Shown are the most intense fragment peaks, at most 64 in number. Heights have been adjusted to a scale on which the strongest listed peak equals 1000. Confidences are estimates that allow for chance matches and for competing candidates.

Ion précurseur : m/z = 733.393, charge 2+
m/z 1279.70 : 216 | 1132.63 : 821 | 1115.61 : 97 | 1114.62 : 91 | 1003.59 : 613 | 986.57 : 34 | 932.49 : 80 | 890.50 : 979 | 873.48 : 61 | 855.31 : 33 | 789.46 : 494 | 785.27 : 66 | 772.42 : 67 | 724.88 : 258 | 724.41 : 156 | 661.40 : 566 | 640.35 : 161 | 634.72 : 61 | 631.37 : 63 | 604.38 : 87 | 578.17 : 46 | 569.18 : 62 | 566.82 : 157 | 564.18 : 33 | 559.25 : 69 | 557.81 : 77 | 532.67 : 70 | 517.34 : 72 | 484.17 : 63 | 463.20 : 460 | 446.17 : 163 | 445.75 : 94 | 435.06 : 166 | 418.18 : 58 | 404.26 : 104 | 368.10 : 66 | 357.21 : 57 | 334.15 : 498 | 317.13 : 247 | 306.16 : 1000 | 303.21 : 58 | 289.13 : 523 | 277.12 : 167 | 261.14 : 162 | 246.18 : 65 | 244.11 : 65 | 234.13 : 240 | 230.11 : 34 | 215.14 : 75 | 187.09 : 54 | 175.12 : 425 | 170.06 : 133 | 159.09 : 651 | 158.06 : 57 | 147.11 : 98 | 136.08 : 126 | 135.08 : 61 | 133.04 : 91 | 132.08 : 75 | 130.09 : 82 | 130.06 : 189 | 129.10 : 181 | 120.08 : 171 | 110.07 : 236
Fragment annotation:
  120.08 imm. F
  159.09 imm. W
  175.12 y1
  215.14 internal LT
  230.11 internal TQ
  277.12 internal FE
  303.21 y2
  306.16 a2
  334.15 b2
  404.26 y3
  445.75 y8^2
  463.20 b3
  517.34 y4
  557.81 y10-H2O^2
  566.82 y10^2
  604.38 y5
  640.35 y11^2
  661.40 y6
  724.88 parent-NH3^2
  772.42 y7-NH3
  789.46 y7
  873.48 y8-NH3
  890.50 y8
  1003.59 y9
  1114.62 y10-H2O
  1115.61 y10-NH3
  1132.63 y10
  1279.70 y11
Proposed sequence: WFELTQGSITKR
Match confidence: 99%
Could also be: none
Chemical formula: C67H104N18O19 | Theoretical neutral mass: 1464.7725 Da | Backbone bonds with an ion: 11 of 11 | Species: Homo sapiens

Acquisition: Organism of origin: Homo sapiens. Sample conditions: material: urine; clinical group: healthy; extract: protein fraction (ultrafiltration retentate, digested); fraction: fraction 7-9; method: LC-MS/MS, Q Exactive. Fragmentation method: HCD.